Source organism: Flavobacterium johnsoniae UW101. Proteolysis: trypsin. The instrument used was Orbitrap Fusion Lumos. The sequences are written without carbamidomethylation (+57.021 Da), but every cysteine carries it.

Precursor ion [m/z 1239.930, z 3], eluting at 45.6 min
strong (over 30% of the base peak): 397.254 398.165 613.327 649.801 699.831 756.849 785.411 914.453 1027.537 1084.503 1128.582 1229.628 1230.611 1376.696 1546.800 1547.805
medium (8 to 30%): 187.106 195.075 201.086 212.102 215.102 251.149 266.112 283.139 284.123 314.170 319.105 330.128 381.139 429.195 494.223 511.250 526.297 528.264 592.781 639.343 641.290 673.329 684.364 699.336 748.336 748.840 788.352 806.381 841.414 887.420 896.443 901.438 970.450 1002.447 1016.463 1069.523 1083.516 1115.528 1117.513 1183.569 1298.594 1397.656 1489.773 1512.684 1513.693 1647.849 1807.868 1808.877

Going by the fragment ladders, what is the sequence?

Precursor m/z 1239.930 at 3+ works out to 3716.768 Da neutral mass.

y series (read from the C-terminus; start 19.018, water plus a proton):
y(n) 397.254: +378.236 = an open gap
y(n) 526.297: +129.043 = E
y(n) 613.327: +87.030 = S
y(n) 684.364: +71.037 = A
y(n) 785.411: +101.047 = T
y(n) 914.453: +129.042 = E
y(n) 1027.537: +113.084 = L/I
y(n) 1128.582: +101.045 = T
y(n) 1229.628: +101.046 = T
y(n) 1376.696: +147.068 = F
y(n) 1489.773: +113.077 = L/I
y(n) 1546.800: +57.027 = G
y(n) 1647.849: +101.049 = T
y(n) 1807.868: +160.019 = C(+57.02)
Last y ion to MH+: 1909.91 = an open gap

From the N-terminus, the b series, with one proton (1.007) as its origin:
b2 212.102: +211.095 = possibly N + P (order not shown)
b3 283.139: +71.037 = A
b4 398.165: +115.026 = D
b5 511.250: +113.085 = L/I
b6 639.343: +128.093 = K
b(n) 841.414: +202.071 = possibly A + M, or D + S (order not shown)
b(n) 1084.503: +243.089 = possibly D + Q, or E + N, or G + W (order not shown)
b(n) 1183.569: +99.066 = V
b(n) 1298.594: +115.025 = D
b(n) 1397.656: +99.062 = V
b(n) 1512.684: +115.028 = D

b 1512.684 plus y 1807.868 differs from the neutral mass plus two protons by 398.23 = an open gap

The steps fix [211.095]ADLK[202.071][243.089]VDVD[398.23]CTGLFTTLETASE[378.236], where a mass stands for residues that they leave open. I and L are not distinguished.

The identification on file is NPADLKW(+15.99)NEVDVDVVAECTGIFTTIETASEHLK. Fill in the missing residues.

211.095: NP, 211.096 by calculation
202.071: W(+15.99), 202.074 by calculation
243.089: NE, 243.086 by calculation
398.23: VVAE, 398.217 by calculation
378.236: HLK, 378.238 by calculation
Calculated mass 3716.788 Da; observed 3716.768 Da.

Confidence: high, 90%
Ion assignments:
397.25,y3+
526.30,y4+
613.33,y5+
684.36,y6+
785.41,y7+
914.45,y8+
1027.54,y9+
1128.58,y10+
1229.63,y11+
1376.70,y12+
1489.77,y13+
1546.80,y14+
1647.85,y15+
1807.87,y16+
212.10,b2+
283.14,b3+
398.17,b4+
511.25,b5+
639.34,b6+
841.41,b7+
1084.50,b9+
1183.57,b10+
1298.59,b11+
649.80,b11++
1397.66,b12+
699.34,b12++
1512.68,b13+
756.85,b13++
806.38,b14++
896.44,y8-H2O+
195.08,b2-NH3+
266.11,b3-NH3+
381.14,b4-NH3+
494.22,b5-NH3+
641.29,b11-NH3++
748.34,b13-NH3++
187.11,internal VD-CO
201.09,internal AE
215.10,internal VD
251.15,internal HL
284.12,internal PAD
314.17,internal VDV
319.11,internal CTG
330.13,internal DVD
429.20,internal VDVD
748.84,b13-NH3++ M+1
1513.69,b13+ M+1
1547.81,y14+ M+1
1808.88,y16+ M+1